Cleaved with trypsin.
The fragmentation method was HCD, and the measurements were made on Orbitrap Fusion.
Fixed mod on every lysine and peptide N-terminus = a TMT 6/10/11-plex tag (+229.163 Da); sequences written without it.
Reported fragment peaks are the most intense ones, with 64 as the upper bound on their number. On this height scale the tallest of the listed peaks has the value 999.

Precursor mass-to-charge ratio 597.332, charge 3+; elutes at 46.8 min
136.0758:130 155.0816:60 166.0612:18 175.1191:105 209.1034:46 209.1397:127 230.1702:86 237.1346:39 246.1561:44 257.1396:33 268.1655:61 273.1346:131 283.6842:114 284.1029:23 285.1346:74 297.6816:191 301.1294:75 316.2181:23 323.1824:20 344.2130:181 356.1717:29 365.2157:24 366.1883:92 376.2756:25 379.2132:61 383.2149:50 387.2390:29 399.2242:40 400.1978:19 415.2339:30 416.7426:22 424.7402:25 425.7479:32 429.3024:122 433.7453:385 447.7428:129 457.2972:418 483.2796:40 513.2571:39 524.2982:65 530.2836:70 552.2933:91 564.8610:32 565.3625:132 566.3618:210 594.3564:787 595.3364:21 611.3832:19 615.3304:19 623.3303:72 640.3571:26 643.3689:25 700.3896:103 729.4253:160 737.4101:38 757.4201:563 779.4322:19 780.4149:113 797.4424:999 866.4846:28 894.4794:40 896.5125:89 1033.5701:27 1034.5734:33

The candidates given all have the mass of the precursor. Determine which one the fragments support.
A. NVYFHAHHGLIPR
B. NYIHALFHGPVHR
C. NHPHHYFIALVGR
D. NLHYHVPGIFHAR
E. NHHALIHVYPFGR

Option D. Matching b and y ions: 2 for A, 5 for B, 2 for C, 18 for D and 3 for E.

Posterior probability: 99%
Peak identities: 175.1191 = y1+ | 246.1561 = y2+ | 383.2149 = y3+ | 530.2836 = y4+ | 643.3689 = y5+ | 700.3896 = y6+ | 797.4424 = y7+ | 399.2242 = y7++ | 896.5125 = y8+ | 1033.5701 = y9+ | 344.2130 = b1+ | 457.2972 = b2+ | 594.3564 = b3+ | 297.6816 = b3++ | 757.4201 = b4+ | 379.2132 = b4++ | 894.4794 = b5+ | 447.7428 = b5++ | 366.1883 = y3-NH3+ | 513.2571 = y4-NH3+ | 780.4149 = y7-NH3+ | 316.2181 = a1+ | 429.3024 = a2+ | 566.3618 = a3+ | 729.4253 = a4+ | 866.4846 = a5+ | 155.0816 = internal-PG | 209.1034 = internal-HA | 209.1397 = internal-HV-CO | 237.1346 = internal-HV | 257.1396 = internal-FH-CO | 268.1655 = internal-PGI | 273.1346 = internal-HY-CO | 285.1346 = internal-FH | 301.1294 = internal-HY | 356.1717 = internal-FHA | 400.1978 = internal-YHV | 415.2339 = internal-PGIF | 552.2933 = internal-PGIFH | 623.3303 = internal-PGIFHA | 136.0758 = imm Y | 230.1702 = tag ion | 1034.5734 = y9+ isotope